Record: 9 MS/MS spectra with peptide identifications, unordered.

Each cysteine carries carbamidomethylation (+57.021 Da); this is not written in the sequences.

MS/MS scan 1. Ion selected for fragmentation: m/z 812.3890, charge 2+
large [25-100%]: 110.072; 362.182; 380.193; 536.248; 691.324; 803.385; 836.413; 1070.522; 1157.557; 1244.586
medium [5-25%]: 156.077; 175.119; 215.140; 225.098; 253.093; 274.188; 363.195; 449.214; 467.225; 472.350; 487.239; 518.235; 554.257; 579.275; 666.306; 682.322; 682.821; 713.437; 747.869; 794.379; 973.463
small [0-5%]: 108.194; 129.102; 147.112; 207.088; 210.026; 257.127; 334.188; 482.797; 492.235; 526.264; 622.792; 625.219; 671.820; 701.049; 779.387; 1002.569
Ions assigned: {"175.119": "y1", "363.195": "y3", "492.235": "y4", "579.275": "y5", "666.306": "y6", "779.387": "y7", "836.413": "y8", "973.463": "y9", "487.239": "y9²⁺", "1070.522": "y10", "1157.557": "y11", "1244.586": "y12", "622.792": "y12²⁺", "691.324": "y13²⁺", "747.869": "y14²⁺", "380.193": "b3", "467.225": "b4", "554.257": "b5", "682.322": "y13-H2O²⁺", "682.821": "y13-NH3²⁺", "362.182": "b3-H2O", "449.214": "b4-H2O", "536.248": "b5-H2O", "215.140": "a2", "526.264": "a5", "803.385": "prec-H2O²⁺", "207.088": "internal HS-H2O", "225.098": "internal HS", "110.072": "Imm-H"}
Proposed sequence: ELHSSPHGLSSESTR, probability 0.99
Formula: C66H106N22O26
Mass error: -0.9 ppm
Bonds covered: 13 of 14
Source protein: Potassium channel tetramerisation domain containing 17 (Kctd17, E0CYQ0)

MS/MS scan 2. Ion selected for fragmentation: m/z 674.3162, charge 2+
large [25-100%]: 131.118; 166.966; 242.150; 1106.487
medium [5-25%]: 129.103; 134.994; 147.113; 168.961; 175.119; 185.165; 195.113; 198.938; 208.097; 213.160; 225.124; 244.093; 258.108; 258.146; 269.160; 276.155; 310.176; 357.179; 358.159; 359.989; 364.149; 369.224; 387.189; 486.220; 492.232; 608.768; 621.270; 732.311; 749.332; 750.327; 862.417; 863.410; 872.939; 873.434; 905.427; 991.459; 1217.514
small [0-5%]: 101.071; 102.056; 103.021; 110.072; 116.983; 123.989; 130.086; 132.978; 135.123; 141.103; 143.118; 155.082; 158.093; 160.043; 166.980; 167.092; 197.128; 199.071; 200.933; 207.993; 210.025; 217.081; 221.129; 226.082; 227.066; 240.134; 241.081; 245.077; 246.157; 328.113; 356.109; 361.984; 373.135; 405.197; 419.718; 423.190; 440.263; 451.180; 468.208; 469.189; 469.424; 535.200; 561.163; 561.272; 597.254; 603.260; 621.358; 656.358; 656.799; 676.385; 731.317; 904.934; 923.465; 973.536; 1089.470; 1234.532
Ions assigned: {"147.113": "y1", "276.155": "y2", "405.197": "y3", "492.232": "y4", "621.270": "y5", "749.332": "y6", "862.417": "y7", "991.459": "y8", "1106.487": "y9", "242.150": "b2", "357.179": "b3", "486.220": "b4", "129.103": "y1-H2O", "130.086": "y1-NH3", "258.146": "y2-H2O", "387.189": "y3-H2O", "603.260": "y5-H2O", "731.317": "y6-H2O", "732.311": "y6-NH3", "1089.470": "y9-NH3", "1217.514": "y10-NH3", "608.768": "y10-H2O²⁺", "225.124": "b2-NH3", "468.208": "b4-H2O", "469.189": "b4-NH3", "358.159": "internal DEL", "373.135": "internal QDE", "101.071": "Imm-Q", "102.056": "Imm-E"}
Proposed sequence: LQDELQESEEK, probability 0.99
Formula: C55H90N14O25
Mass error: -1.7 ppm
Bonds covered: 9 of 10
Source protein: Kinesin-like protein KIF20B (Kif20b, Q80WE4)

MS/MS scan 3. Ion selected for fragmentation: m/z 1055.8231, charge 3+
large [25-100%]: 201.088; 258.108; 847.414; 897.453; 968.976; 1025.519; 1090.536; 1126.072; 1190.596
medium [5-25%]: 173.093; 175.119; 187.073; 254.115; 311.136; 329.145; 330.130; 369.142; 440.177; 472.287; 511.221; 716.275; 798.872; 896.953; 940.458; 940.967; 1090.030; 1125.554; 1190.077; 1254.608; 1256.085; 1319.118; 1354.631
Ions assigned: {"175.119": "y1", "472.287": "y4", "847.414": "y17²⁺", "896.953": "y18²⁺", "940.458": "y19²⁺", "968.976": "y20²⁺", "1025.519": "y21²⁺", "1090.030": "y22²⁺", "1125.554": "y23²⁺", "1190.077": "y24²⁺", "1254.608": "y25²⁺", "1319.118": "y26²⁺", "1354.631": "y27²⁺", "201.088": "b2", "329.145": "b4", "254.115": "b3-H2O", "311.136": "b4-H2O", "440.177": "b5-H2O", "511.221": "b6-H2O", "173.093": "a2", "187.073": "internal GE", "258.108": "internal AGE", "330.130": "internal EAE", "940.967": "y19²⁺+i", "1090.536": "y22²⁺+i"}
Proposed sequence: EAAGEAEEEAELGSVPGGERPAGEGQGEPSLR, probability 0.90
Formula: C129H205N39O54
Mass error: -0.6 ppm
Bonds covered: 15 of 31
Source protein: Calmodulin-regulated spectrin-associated protein 3 (Camsap3, Q80VC9)

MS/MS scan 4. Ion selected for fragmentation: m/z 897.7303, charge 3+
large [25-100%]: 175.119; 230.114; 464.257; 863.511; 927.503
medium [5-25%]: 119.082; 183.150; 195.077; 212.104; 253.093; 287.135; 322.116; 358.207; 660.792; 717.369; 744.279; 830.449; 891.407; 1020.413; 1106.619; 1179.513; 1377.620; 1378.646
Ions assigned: {"175.119": "y1", "717.369": "y6", "830.449": "y7", "927.503": "y8", "464.257": "y8²⁺", "230.114": "b2", "287.135": "b3", "863.511": "y8-CH4SO", "212.104": "b2-H2O", "253.093": "internal DH"}
Proposed sequence: TQGVDGDHCM(ox)TSDTATAPLVQAM(ox)PR, probability 0.90
Formula: C107H175N33O42S3
Mass error: -1.6 ppm
Bonds covered: 6 of 24
Source protein: E3 ubiquitin-protein ligase TRIM35 (Trim35, Q8C006)

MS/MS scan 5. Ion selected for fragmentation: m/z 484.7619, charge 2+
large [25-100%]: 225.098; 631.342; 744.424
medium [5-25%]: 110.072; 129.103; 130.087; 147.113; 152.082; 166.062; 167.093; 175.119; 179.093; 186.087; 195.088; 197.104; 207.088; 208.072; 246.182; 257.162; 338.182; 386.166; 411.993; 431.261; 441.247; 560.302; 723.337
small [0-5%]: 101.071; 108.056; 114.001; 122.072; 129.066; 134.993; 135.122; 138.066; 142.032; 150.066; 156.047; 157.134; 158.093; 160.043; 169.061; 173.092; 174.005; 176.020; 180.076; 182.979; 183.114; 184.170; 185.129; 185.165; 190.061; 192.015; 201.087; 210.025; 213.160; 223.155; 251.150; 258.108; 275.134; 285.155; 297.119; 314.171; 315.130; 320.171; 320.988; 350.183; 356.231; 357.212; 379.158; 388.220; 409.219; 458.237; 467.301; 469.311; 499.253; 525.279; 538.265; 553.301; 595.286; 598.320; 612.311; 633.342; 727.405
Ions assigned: {"147.113": "y1", "246.182": "y2", "431.261": "y4", "560.302": "y5", "631.342": "y6", "744.424": "y7", "441.247": "y8²⁺", "225.098": "b2", "338.182": "b3", "409.219": "b4", "538.265": "b5", "595.286": "b6", "723.337": "b7", "129.103": "y1-H2O", "130.087": "y1-NH3", "356.231": "y3-H2O", "357.212": "y3-NH3", "727.405": "y7-NH3", "207.088": "b2-H2O", "320.171": "b3-H2O", "197.104": "a2", "157.134": "internal LA-CO", "158.093": "internal GQ-CO", "173.092": "internal AE-CO", "185.129": "internal LA", "186.087": "internal GQ", "201.087": "internal AE", "223.155": "internal HL-CO", "251.150": "internal HL", "258.108": "internal AEG", "285.155": "internal GQV", "297.119": "internal EGQ-H2O", "314.171": "internal LAE", "315.130": "internal EGQ", "386.166": "internal AEGQ", "101.071": "Imm-Q", "110.072": "Imm-H"}
Proposed sequence: SHLAEGQVK, probability 0.99
Formula: C41H69N13O14
Mass error: +0.6 ppm
Bonds covered: 8 of 8
Source protein: Methylcytosine dioxygenase TET1 (Tet1, Q3URK3)

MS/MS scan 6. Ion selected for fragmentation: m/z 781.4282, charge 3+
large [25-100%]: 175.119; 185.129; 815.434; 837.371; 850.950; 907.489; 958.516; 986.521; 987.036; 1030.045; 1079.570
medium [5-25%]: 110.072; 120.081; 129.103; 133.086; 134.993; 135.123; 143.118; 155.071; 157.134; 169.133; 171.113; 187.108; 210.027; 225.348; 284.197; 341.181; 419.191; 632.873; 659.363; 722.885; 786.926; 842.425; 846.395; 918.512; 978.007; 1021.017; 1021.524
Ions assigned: {"175.119": "y1", "918.512": "y8", "722.885": "y13²⁺", "786.926": "y14²⁺", "815.434": "y15²⁺", "850.950": "y16²⁺", "907.489": "y17²⁺", "986.521": "y19²⁺", "1030.045": "y20²⁺", "1079.570": "y21²⁺", "185.129": "b2", "284.197": "b3", "842.425": "y16-NH3²⁺", "978.007": "y19-NH3²⁺", "1021.524": "y20-NH3²⁺", "157.134": "a2", "143.118": "internal AV-CO", "171.113": "internal AV", "187.108": "internal VS", "110.072": "Imm-H"}
Proposed sequence: LAVSGTLAGQQAGNRPGPLEHLR, probability 0.90
Formula: C100H168N34O31
Mass error: +0.6 ppm
Bonds covered: 10 of 22
Source protein: AT-rich interactive domain-containing protein 3B (Arid3b, Q9Z1N7)

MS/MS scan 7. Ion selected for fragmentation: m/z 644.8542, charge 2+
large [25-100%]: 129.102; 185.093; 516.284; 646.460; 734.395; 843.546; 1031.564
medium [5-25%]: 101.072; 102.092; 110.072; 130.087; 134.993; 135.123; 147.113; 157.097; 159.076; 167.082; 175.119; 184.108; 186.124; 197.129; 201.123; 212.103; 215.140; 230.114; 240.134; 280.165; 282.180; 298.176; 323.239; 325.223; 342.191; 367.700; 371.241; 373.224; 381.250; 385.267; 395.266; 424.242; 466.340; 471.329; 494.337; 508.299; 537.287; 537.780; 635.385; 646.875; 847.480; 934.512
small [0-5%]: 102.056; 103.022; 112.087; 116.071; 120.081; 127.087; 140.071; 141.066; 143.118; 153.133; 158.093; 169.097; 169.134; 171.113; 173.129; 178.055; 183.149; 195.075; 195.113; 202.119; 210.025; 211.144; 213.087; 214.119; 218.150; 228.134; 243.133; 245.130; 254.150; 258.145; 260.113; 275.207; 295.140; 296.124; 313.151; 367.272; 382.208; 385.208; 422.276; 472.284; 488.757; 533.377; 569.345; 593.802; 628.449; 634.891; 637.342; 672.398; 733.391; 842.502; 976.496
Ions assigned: {"175.119": "y1", "371.241": "y3", "508.299": "y4", "637.342": "y5", "734.395": "y6", "367.700": "y6²⁺", "847.480": "y7", "424.242": "y7²⁺", "934.512": "y8", "1031.564": "y9", "516.284": "y9²⁺", "159.076": "b2", "258.145": "b3", "158.093": "y1-NH3", "141.066": "b2-H2O", "240.134": "b3-H2O", "280.165": "internal TVP-H2O", "298.176": "internal TVP", "385.208": "internal TVPS", "102.056": "Imm-E", "110.072": "Imm-H", "112.087": "Imm-R-NH3"}
Proposed sequence: GTVPSLPEHPVR, probability 0.99
Formula: C57H93N17O17
Mass error: +0.2 ppm
Bonds covered: 9 of 11
Source protein: Calmodulin-regulated spectrin-associated protein 3 (Camsap3, Q80VC9)

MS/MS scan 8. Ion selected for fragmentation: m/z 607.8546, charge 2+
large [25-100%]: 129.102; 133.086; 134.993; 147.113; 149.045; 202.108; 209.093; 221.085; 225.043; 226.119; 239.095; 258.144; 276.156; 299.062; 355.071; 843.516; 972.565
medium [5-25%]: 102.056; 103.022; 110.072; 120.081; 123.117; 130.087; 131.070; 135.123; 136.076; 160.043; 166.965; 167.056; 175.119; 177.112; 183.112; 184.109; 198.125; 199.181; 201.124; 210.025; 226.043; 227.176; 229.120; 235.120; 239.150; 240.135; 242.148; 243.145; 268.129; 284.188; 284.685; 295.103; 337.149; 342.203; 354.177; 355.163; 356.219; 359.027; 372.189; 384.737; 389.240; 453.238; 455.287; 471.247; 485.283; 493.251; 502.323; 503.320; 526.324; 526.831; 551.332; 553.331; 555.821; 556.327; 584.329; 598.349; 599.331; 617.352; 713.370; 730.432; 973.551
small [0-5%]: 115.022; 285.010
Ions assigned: {"147.113": "y1", "276.156": "y2", "389.240": "y3", "502.323": "y4", "617.352": "y5", "730.432": "y6", "843.516": "y7", "972.565": "y8", "243.145": "b2", "372.189": "b3", "598.349": "b5", "713.370": "b6", "129.102": "y1-H2O", "130.087": "y1-NH3", "258.144": "y2-H2O", "226.119": "b2-NH3", "354.177": "b3-H2O", "355.163": "b3-NH3", "599.331": "prec-NH3²⁺", "342.203": "internal LLD", "356.219": "internal ELL", "455.287": "internal LLDL", "471.247": "internal ELLD", "102.056": "Imm-E"}
Proposed sequence: NKELLDLIEK, probability 0.99
Formula: C54H95N13O18
Mass error: +2.3 ppm
Bonds covered: 8 of 9
Source protein: Kinesin-like protein KIF20B (Kif20b, Q80WE4)

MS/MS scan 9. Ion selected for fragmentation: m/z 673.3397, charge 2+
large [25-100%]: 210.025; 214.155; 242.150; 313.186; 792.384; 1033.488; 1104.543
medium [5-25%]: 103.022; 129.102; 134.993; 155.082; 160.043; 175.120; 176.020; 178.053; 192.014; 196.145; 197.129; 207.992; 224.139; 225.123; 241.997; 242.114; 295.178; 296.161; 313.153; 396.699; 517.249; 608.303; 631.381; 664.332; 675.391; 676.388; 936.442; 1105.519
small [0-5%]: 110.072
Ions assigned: {"175.120": "y1", "608.303": "y6", "792.384": "y8", "396.699": "y8²⁺", "936.442": "y10", "1033.488": "y11", "517.249": "y11²⁺", "1104.543": "y12", "242.150": "b2", "313.186": "b3", "224.139": "b2-H2O", "225.123": "b2-NH3", "295.178": "b3-H2O", "296.161": "b3-NH3", "214.155": "a2", "664.332": "prec-H2O²⁺", "155.082": "internal PG", "242.114": "internal PGS", "313.153": "internal APGS"}
Proposed sequence: QLAPGSPSTSASSR, probability 0.90
Formula: C54H92N18O22
Mass error: +1.1 ppm
Bonds covered: 6 of 13
Source protein: Zinc finger protein 296 (Znf296, E9Q6W4)

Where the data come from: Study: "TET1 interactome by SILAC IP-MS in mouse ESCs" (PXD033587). Sample origin: Mus musculus. The study asks whether TET1 has catalytic activity-independent functions at bivalent genes in mouse embryonic stem cells by mapping its protein interactome. FLAG-tagged TET1 immunoprecipitates were compared with empty-vector immunoprecipitates by SILAC, in two label-swapped biological replicates. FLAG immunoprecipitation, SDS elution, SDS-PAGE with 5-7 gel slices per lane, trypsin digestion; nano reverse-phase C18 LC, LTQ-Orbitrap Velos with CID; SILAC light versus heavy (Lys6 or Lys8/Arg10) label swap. The sample: material: embryonic stem cells; silac mix: Tet1 FLAG IP (light) vs empty vector IP (heavy). Digestion was done with trypsin. Data were collected with HCD fragmentation on LTQ Orbitrap Velos.